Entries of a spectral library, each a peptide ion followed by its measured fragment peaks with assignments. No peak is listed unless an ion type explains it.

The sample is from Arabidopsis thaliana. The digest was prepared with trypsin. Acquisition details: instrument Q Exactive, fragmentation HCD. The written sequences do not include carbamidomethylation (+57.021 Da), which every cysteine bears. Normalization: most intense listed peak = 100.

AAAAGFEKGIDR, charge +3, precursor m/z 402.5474
120.081 | 62 <Imm-F>; 143.081 | 100 <b2>; 175.119 | 80 <y1>; 177.101 | 18 <internal-GF-CO>; 200.103 | 14 <internal-AAG>;
205.096 | 21 <internal-GF>; 214.119 | 16 <b3>; 276.133 | 7 <internal-AGF>; 350.192 | 8 <y6-H2O 2+>; 432.732 | 18 <y7 2+>;
460.251 | 65 <y4>; 461.243 | 90 <y8 2+>; 496.761 | 91 <y9 2+>; 532.279 | 92 <y10 2+>; 567.797 | 30 <y11 2+>;
588.345 | 52 <y5>; 699.378 | 8 <y6-H2O>; 717.387 | 51 <y6>; 864.451 | 12 <y7>; 921.472 | 33 <y8>
Conf.: confident, 99%